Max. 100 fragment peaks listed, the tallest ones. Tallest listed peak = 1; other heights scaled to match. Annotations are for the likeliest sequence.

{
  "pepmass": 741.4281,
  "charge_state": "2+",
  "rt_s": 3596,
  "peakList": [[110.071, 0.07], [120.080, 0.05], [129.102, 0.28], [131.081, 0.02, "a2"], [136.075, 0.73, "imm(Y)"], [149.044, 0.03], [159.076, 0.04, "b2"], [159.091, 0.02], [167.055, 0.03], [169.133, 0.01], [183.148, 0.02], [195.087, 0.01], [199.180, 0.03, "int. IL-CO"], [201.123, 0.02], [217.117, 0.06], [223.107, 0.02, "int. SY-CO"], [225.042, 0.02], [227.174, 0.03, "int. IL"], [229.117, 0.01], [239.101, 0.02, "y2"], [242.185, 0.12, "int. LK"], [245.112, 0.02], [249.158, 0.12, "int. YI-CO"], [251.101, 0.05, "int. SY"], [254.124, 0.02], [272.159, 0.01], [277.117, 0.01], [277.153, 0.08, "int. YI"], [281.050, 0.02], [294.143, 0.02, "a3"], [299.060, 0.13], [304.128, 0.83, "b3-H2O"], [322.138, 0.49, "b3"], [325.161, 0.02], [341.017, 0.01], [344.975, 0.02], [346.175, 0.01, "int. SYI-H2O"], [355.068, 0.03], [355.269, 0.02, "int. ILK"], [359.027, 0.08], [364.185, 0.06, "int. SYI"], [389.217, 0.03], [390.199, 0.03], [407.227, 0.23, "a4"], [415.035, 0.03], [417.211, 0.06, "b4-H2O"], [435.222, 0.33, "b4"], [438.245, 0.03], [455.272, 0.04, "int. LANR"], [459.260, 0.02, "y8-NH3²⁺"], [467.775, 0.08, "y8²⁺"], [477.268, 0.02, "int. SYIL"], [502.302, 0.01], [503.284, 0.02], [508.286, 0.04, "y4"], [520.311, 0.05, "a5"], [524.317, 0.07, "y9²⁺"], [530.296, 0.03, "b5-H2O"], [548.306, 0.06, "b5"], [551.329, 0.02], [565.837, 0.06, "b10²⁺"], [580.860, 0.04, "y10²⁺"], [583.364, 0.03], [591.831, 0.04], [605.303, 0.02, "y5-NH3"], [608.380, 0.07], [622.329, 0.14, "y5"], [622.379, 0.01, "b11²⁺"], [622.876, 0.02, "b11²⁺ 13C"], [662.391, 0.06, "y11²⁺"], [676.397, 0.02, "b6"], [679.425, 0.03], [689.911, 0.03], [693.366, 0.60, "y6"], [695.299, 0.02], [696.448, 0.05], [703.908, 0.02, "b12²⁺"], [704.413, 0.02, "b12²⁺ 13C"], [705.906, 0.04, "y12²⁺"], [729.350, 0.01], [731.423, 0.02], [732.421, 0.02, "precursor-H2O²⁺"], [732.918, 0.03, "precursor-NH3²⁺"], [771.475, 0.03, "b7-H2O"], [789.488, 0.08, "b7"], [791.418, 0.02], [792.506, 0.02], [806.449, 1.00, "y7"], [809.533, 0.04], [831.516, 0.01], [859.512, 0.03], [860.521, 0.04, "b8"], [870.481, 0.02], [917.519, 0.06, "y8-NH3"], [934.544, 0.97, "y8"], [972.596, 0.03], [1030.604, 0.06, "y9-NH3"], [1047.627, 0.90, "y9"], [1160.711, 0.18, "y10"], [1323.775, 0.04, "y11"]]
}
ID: ASYILKLANRLYG (firm, 99%)
PTMs: none; Elemental formula: C69H112N18O18; Calculated monoisotopic mass: 1480.8402 Da; Mass error: +1.0 ppm; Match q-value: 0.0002; Protein match: Leukocyte elastase inhibitor (SERPINB1, P30740); Species: Homo sapiens; Neutral mass: 1480.842 Da

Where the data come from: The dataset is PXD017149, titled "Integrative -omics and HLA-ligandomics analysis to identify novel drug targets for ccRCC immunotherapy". The sample was sourced from Homo sapiens. The sample: material: tumor tissue; clinical group: clear cell renal cell carcinoma; extract: HLA class II peptides (Tü39 and L243 immunoprecipitation). The peptides were measured without protease digestion. Peptides were fragmented with HCD and the spectra were recorded on LTQ Orbitrap.